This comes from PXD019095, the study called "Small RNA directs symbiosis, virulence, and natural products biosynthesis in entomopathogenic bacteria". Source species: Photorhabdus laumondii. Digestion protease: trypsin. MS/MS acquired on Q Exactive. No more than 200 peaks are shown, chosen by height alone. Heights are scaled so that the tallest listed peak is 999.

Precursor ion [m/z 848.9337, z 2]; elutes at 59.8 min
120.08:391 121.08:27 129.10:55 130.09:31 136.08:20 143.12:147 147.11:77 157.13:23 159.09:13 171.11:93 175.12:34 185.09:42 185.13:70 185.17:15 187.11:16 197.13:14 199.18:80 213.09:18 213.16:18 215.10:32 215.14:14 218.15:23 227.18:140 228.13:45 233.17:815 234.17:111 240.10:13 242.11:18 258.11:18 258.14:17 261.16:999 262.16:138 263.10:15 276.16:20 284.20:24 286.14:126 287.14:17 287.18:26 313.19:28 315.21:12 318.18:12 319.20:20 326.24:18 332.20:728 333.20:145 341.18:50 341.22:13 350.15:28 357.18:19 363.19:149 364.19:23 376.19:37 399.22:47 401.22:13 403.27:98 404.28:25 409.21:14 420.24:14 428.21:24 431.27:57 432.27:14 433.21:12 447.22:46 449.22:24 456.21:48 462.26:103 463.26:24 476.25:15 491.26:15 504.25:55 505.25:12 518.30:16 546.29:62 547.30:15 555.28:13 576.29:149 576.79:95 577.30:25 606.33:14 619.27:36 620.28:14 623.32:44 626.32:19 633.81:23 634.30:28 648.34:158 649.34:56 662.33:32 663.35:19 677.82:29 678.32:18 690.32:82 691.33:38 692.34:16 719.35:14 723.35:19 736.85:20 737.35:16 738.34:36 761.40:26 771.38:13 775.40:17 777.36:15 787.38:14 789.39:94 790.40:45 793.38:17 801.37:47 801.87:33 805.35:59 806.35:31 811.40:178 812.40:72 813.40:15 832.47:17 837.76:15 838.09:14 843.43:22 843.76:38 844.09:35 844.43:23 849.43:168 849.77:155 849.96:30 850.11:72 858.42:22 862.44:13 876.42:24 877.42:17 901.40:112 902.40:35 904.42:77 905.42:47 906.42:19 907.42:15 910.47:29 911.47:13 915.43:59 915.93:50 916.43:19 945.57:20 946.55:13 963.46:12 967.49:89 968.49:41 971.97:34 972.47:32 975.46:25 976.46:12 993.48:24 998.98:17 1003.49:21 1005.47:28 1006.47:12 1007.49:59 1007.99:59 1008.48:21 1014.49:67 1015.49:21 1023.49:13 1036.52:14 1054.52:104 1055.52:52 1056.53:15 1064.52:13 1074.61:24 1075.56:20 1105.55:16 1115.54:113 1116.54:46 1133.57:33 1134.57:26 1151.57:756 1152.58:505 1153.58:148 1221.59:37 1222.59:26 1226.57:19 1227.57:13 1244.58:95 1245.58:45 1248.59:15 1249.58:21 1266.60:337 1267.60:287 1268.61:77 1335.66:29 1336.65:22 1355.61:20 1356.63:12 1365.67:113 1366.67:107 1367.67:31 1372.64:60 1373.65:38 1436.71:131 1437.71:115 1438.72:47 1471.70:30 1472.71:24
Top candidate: FLAVDPSGVYWVSEK
Match confidence: secure
Not ruled out: none in contention
Modified residues: none
Formula: C81H117N17O23
Monoisotopic mass: 1695.8508 Da
Share of listed intensity explained: 70%
Backbone bonds with an ion: 14 of 14
Protein match: ABC transporter substrate-binding protein (GPY51_01635, A0A6L9JFS6)
Organism: Photorhabdus laumondii
Residues whose order the peaks leave open: none
Identified fragments: 120.08 imm. F | 121.08 imm. F iso1 | 129.10 y1-H2O+ | 130.09 y1-NH3+ | 136.08 imm. Y | 143.12 internal-AV-CO | 147.11 y1+ | 157.13 internal-LA-CO | 159.09 imm. W | 171.11 internal-AV | 185.09 internal-PS | 185.13 internal-LA | 187.11 internal-VS | 213.09 internal-DP | 215.10 internal-VD | 233.17 a2+ | 234.17 a2+ iso1 | 242.11 internal-PSG | 258.14 y2-H2O+ | 261.16 b2+ | 262.16 b2+ iso1 | 276.16 y2+ | 284.20 internal-LAV | 286.14 internal-AVD | 287.14 internal-AVD iso1 | 332.20 b3+ | 333.20 b3+ iso1 | 341.18 internal-PSGV | 350.15 internal-YW | 363.19 y3+ | 364.19 y3+ iso1 | 399.22 internal-LAVD | 403.27 a4+ | 404.28 a4+ iso1 | 431.27 b4+ | 432.27 b4+ iso1 | 447.22 y7-NH3++ | 449.22 internal-VYW | 462.26 y4+ | 463.26 y4+ iso1 | 504.25 internal-PSGVY | 505.25 internal-PSGVY iso1 | 518.30 a5+ | 546.29 b5+ | 547.30 b5+ iso1 | 576.29 y10++ | 576.79 y10++ iso1 | 577.30 y10++ iso2 | 633.81 y11++ | 634.30 y11++ iso1 | 648.34 y5+ | 649.34 y5+ iso1 | 690.32 internal-PSGVYW | 691.33 internal-PSGVYW iso1 | 692.34 internal-PSGVYW iso2 | 775.40 y14++ | 811.40 y6+ | 812.40 y6+ iso1 | 813.40 y6+ iso2 | 910.47 y7+ | 911.47 y7+ iso1 | 967.49 y8+ | 968.49 y8+ iso1 | 1054.52 y9+ | 1055.52 y9+ iso1 | 1056.53 y9+ iso2 | 1133.57 y10-H2O+ | 1134.57 y10-H2O+ iso1 | 1151.57 y10+ | 1152.58 y10+ iso1 | 1153.58 y10+ iso2 | 1248.59 y11-H2O+ | 1249.58 y11-NH3+ | 1266.60 y11+ | 1267.60 y11+ iso1 | 1268.61 y11+ iso2 | 1365.67 y12+ | 1366.67 y12+ iso1 | 1367.67 y12+ iso2 | 1436.71 y13+ | 1437.71 y13+ iso1 | 1438.72 y13+ iso2
Likely interfering peptide: ILVQETIYDTFAER, 2+, precursor 849.44. Ions: 175.12 y1+ | 227.18 b2+ | 326.24 b3+ | 623.32 y5+ | 738.34 y6+ | 901.40 y7+ | 1014.49 y8+ | 1075.56 b9+ | 1115.54 y9+ | 1244.58 y10+ | 1372.64 y11+ | 1471.70 y12+